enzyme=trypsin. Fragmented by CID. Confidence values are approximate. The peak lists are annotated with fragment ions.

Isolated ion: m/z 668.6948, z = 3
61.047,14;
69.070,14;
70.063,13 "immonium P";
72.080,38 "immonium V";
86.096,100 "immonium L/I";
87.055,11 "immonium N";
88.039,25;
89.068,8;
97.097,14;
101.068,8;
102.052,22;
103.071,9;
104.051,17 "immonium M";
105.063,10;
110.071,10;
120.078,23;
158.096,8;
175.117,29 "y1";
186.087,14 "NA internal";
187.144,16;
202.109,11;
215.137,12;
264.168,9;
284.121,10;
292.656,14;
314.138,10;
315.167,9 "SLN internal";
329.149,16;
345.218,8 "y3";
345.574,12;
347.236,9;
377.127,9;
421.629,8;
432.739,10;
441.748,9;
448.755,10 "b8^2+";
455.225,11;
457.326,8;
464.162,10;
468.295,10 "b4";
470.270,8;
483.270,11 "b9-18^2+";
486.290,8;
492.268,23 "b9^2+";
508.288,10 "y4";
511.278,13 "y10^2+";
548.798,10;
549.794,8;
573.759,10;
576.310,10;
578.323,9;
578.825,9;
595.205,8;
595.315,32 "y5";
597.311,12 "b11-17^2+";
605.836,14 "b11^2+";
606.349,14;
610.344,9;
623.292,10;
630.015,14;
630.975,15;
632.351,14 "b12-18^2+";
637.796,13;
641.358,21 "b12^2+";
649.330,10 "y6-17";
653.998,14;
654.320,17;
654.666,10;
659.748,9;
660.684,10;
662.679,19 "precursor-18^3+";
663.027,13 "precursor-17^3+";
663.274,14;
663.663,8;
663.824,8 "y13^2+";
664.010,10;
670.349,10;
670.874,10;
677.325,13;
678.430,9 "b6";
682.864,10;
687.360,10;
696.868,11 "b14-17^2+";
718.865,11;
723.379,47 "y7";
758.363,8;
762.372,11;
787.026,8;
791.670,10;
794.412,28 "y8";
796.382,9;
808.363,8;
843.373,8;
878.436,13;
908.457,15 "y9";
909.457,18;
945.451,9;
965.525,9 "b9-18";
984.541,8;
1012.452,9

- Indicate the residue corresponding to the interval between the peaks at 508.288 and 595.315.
  The separation is 87.027, consistent with serine (S) at residue mass 87.032.

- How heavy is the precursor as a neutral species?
  The calculation (m/z − 1.00728) × 3 returns 2003.063 Da.

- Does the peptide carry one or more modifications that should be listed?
  None.

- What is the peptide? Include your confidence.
  TPLRPLSMSLNAGASYVAR
Probability: 0.99
Lower-ranked matches: none

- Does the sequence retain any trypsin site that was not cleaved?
  None were missed.

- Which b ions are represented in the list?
  b4, b6, b8, b9, b11 and b12.

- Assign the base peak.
  m/z 86.096, ion immonium L/I, the immonium ion of leucine or isoleucine.

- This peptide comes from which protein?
  2-ketoglutarate ferredoxin oxidoreductase subunit beta (porB, I3R4C0), residues 163 to 181.